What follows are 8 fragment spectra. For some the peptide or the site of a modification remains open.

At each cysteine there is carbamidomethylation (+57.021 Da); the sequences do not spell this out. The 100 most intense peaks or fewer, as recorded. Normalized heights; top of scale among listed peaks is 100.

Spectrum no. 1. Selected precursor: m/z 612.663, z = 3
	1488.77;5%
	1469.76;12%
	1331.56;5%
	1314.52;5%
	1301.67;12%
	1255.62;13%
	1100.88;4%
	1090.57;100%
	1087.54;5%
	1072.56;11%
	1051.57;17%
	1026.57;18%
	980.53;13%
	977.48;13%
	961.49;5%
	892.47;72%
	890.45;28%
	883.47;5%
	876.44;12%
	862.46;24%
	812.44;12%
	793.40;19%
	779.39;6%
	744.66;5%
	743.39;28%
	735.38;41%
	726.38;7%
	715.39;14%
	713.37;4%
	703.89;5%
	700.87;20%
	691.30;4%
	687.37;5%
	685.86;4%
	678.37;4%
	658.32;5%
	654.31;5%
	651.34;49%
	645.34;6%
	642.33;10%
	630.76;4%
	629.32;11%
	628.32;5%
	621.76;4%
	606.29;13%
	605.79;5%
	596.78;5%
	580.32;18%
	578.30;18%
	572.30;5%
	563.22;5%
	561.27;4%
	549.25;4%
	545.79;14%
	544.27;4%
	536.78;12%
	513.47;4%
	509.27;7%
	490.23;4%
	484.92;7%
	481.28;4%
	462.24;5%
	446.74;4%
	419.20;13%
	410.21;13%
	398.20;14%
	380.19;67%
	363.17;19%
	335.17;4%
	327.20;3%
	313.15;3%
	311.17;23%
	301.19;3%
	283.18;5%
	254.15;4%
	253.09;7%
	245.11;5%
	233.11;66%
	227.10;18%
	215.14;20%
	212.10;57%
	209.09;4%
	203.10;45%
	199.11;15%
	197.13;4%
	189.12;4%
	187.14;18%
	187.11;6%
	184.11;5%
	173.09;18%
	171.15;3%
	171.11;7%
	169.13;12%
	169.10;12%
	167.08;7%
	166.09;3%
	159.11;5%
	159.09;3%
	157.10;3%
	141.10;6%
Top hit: none found

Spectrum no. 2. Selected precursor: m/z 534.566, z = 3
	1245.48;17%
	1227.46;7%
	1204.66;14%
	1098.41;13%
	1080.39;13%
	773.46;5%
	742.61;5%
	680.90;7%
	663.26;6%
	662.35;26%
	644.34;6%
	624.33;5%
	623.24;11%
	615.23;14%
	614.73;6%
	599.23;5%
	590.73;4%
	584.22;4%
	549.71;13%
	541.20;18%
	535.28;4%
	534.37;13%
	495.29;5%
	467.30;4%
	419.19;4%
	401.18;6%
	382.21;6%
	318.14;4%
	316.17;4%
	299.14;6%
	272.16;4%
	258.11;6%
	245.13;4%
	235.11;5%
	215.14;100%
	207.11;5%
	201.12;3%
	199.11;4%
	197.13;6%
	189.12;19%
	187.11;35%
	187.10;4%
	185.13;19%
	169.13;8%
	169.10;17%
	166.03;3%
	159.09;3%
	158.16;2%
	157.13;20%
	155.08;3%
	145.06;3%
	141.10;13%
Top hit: not identified

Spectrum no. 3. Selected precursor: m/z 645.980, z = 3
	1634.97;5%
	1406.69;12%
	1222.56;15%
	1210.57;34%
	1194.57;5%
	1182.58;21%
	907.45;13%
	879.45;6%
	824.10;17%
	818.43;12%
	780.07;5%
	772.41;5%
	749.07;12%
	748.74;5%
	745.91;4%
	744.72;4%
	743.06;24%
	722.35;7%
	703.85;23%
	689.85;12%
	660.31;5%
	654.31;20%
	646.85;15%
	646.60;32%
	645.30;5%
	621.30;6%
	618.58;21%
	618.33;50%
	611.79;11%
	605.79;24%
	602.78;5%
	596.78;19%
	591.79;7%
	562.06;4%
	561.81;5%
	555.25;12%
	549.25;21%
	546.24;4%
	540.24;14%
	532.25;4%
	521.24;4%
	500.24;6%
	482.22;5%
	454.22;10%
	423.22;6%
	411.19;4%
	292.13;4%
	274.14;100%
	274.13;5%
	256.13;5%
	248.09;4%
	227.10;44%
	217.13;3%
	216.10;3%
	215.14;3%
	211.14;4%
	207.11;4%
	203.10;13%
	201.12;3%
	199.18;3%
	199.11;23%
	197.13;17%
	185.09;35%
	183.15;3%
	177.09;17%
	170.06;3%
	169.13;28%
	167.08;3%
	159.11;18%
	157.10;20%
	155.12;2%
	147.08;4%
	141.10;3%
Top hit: unidentified

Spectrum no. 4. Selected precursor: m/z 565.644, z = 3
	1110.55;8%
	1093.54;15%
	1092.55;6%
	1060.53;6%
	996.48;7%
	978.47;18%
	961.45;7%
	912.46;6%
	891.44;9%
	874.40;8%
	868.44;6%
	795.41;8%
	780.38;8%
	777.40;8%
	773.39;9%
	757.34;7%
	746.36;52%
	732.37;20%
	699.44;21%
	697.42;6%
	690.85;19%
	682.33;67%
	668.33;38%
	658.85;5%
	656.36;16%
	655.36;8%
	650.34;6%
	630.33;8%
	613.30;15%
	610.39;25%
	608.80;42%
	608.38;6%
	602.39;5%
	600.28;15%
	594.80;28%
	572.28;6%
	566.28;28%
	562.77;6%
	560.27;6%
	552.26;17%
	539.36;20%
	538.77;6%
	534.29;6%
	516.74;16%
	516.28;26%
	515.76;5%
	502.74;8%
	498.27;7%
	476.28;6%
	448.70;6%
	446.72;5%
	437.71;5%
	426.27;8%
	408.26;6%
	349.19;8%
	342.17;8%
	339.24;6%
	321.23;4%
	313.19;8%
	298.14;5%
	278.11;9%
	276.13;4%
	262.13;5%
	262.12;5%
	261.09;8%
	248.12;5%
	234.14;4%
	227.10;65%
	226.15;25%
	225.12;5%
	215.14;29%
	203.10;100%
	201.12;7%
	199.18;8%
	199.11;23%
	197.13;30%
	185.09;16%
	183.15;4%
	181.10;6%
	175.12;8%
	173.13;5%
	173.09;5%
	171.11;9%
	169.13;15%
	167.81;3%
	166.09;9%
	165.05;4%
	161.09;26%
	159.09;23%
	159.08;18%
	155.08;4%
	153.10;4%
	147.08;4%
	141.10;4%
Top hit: no confident match

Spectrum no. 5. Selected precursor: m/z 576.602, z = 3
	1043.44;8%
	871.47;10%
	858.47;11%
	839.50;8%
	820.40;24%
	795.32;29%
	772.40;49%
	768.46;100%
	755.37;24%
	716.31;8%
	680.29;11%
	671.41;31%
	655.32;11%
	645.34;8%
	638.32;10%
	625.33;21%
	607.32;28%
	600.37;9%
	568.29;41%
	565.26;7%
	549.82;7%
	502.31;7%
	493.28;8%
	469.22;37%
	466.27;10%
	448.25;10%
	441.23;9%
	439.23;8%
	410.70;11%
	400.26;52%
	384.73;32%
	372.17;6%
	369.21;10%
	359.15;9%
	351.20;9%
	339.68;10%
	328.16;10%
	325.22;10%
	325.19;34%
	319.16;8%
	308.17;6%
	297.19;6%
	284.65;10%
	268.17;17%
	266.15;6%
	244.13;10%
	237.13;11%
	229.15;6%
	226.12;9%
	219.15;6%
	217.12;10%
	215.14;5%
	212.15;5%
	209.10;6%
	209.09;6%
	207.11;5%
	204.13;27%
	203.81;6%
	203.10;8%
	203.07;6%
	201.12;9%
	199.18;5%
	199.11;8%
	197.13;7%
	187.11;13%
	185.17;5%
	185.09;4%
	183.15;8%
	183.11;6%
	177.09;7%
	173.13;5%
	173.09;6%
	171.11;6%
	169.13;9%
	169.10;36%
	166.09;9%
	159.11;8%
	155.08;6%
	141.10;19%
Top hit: no reliable match

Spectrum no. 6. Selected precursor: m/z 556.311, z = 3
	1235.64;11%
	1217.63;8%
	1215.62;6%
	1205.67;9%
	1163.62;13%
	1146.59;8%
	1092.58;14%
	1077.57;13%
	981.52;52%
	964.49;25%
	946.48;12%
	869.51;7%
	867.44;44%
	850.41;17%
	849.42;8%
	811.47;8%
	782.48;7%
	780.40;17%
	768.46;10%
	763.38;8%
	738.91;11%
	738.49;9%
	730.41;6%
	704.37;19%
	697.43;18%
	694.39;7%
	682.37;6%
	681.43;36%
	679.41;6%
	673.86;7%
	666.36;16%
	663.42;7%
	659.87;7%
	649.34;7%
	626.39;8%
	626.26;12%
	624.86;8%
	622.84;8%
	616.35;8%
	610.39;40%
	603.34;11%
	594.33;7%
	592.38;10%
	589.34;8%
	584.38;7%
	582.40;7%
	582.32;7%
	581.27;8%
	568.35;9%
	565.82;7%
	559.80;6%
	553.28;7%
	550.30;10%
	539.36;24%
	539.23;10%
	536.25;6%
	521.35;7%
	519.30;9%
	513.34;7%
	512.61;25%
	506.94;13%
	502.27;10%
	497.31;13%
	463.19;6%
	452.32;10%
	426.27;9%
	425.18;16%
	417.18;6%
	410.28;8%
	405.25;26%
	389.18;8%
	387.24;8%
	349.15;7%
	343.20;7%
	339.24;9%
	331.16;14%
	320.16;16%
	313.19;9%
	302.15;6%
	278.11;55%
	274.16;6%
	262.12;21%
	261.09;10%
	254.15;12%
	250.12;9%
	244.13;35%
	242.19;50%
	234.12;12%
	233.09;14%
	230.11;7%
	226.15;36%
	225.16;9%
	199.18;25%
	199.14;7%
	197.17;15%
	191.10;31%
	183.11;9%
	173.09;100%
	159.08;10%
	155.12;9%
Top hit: not identified

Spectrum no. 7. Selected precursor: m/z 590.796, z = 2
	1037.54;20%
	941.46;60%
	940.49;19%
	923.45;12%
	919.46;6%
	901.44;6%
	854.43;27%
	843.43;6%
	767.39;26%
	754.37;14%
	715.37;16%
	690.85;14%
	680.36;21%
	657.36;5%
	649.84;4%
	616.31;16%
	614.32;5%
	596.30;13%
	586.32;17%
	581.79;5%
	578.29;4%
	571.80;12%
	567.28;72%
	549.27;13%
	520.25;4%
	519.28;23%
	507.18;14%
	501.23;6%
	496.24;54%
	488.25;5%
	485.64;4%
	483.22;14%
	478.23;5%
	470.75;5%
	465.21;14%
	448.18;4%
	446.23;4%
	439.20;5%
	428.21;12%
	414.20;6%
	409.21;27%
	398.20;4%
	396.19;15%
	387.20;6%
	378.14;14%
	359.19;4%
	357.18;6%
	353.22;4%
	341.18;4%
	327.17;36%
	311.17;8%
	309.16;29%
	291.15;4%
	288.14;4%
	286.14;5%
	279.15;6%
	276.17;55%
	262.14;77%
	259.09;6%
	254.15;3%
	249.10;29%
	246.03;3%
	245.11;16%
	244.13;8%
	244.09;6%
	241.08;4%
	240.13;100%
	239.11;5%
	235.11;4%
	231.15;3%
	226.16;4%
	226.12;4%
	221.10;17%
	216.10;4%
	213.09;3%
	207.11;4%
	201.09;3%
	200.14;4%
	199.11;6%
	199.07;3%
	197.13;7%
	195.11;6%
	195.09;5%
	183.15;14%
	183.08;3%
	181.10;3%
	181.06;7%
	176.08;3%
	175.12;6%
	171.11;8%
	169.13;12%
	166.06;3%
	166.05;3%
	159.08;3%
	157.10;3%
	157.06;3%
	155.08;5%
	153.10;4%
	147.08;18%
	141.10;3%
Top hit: unknown

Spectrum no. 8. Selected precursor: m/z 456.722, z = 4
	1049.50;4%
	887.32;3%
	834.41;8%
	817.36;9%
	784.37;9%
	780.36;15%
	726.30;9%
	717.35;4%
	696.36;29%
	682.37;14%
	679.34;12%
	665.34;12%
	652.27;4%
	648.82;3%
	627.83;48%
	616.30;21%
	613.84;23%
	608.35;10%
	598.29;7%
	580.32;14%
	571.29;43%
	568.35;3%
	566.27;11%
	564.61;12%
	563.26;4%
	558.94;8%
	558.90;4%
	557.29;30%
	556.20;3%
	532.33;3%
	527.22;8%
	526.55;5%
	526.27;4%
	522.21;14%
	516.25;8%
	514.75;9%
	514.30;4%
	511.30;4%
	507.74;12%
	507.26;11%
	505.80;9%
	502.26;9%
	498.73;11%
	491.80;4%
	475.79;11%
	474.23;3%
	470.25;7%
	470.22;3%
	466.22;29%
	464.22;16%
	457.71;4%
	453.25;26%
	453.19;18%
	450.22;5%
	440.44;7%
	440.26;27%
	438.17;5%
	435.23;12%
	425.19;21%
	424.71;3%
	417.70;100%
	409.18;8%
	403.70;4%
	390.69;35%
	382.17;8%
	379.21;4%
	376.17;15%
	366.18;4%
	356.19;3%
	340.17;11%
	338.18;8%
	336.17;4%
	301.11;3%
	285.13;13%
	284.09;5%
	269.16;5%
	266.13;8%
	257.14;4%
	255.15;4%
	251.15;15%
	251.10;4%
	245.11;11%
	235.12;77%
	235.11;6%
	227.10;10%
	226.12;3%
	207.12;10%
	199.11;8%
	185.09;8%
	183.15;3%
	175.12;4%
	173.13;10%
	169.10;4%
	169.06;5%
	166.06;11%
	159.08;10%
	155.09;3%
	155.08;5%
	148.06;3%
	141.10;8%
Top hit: no reliable match

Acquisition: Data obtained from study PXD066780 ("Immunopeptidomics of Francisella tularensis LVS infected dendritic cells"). A protease was not used on the sample before the peptides were measured. MS used: Q Exactive.